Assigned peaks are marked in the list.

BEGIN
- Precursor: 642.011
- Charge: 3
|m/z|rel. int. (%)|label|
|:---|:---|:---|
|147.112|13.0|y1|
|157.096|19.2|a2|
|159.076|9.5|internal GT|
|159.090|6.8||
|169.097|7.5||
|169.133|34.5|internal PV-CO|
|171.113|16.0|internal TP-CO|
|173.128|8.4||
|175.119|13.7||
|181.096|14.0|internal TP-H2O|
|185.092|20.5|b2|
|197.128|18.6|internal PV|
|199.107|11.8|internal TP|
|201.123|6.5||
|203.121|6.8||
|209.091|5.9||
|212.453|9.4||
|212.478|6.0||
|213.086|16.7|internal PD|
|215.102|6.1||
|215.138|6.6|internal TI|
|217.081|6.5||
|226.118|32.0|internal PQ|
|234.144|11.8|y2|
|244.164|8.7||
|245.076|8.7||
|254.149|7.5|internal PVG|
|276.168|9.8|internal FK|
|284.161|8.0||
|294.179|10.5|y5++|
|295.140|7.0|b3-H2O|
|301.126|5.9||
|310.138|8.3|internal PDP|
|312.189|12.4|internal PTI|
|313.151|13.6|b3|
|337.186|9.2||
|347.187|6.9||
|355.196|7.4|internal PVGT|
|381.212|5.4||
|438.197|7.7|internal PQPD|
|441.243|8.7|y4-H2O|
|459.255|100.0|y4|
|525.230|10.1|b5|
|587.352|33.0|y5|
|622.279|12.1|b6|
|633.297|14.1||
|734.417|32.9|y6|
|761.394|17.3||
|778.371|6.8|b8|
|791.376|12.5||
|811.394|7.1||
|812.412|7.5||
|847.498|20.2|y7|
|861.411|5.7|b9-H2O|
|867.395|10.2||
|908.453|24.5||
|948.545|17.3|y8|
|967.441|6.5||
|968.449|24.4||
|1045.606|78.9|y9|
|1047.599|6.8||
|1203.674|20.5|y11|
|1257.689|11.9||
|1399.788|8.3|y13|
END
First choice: SPQPDPVGTPTIFKPQSK
Confidence: almost certain, 99%
Monoisotopic mass: 1923.0102 Da
Intensity explained: 70%
Bond coverage: 14 of 17
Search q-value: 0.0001
Organism: Homo sapiens
Neutral mass: 1923.011 Da
Stretches of unproven order: S1-P2, P4-D5, P15-Q16

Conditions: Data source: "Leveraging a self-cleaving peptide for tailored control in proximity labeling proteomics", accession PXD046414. The sample comes from Homo sapiens. The proteins had been digested by trypsin. MS instrument: Q Exactive HF. Fragment peaks have been charge-reduced to 1+ wherever their charge could be determined.